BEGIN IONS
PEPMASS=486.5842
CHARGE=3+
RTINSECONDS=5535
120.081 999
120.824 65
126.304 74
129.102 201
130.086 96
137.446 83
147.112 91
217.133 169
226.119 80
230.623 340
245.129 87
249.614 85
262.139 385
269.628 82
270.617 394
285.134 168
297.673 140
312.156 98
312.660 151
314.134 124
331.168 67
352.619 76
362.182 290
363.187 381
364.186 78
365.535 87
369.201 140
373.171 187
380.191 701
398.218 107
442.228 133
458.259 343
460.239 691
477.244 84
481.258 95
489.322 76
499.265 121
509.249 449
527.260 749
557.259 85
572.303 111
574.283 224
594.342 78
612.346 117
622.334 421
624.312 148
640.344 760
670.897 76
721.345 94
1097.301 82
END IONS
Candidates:
#1 EIHFLPFNPTDK | 70%
#2 ELHFLPFNPTDK | 30%
The I/L forms fit the peaks equally well.
Measured neutral mass: 1456.731 Da
Assigned peaks (best match):
* 120.081 = immonium F
* 129.102 = y1-H2O
* 130.086 = y1-NH3
* 147.112 = y1
* 217.133 = internal PF-CO
* 230.623 = y4²⁺
* 245.129 = internal PF
* 262.139 = y2
* 285.134 = internal HF
* 314.134 = internal PTD
* 362.182 = b3-H2O
* 363.187 = y3
* 369.201 = b6²⁺
* 380.191 = b3
* 398.218 = internal IHF
* 442.228 = y4-H2O
* 460.239 = y4
* 499.265 = a4
* 509.249 = b4-H2O
* 527.260 = b4
* 557.259 = y5-NH3
* 574.283 = y5
* 612.346 = a5
* 622.334 = b5-H2O
* 640.344 = b5
* 721.345 = y6

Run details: Sampled organism(s): Marchantia polymorpha. The proteins had been digested by trypsin. Acquisition details: instrument Orbitrap Exploris 480, fragmentation HCD.